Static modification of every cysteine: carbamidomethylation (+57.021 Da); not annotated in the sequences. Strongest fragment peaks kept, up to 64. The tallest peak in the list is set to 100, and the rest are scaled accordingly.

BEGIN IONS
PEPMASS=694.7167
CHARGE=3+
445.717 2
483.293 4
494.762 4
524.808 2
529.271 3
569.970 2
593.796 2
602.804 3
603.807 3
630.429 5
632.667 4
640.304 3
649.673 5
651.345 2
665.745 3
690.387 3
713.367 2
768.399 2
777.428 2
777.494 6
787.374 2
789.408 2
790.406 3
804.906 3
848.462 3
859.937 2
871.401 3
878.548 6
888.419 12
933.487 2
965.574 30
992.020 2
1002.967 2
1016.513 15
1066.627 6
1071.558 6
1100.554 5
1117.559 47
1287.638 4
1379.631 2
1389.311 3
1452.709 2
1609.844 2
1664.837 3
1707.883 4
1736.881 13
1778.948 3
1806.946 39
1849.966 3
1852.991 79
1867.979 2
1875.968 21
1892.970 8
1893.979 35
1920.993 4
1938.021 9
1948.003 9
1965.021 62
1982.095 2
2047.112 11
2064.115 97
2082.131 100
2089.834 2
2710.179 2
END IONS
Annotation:
y7: 878.548
y8: 965.574
y8(2+): 483.293
y9: 1066.627
b9: 1016.513
b10: 1117.559
y9-18(2+): 524.808
y16-17: 1852.991
b14-17(2+): 789.408
Peptide call: VISPLDYEVTSVYKLTVR
Probability: 0.60
Neutral mass: 2081.128 Da

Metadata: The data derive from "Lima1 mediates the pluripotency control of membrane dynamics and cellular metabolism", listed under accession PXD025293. The specimen is from Mus musculus. Conditions of this sample: treatment: proximity-dependent biotinylation of Lima1 interactors; extract: anti-biotin antibody enrichment of biotinylated peptides. Proteolysis was carried out with trypsin. Recorded on timsTOF Pro. The software merged each recognised isotope cluster into one peak at charge 1.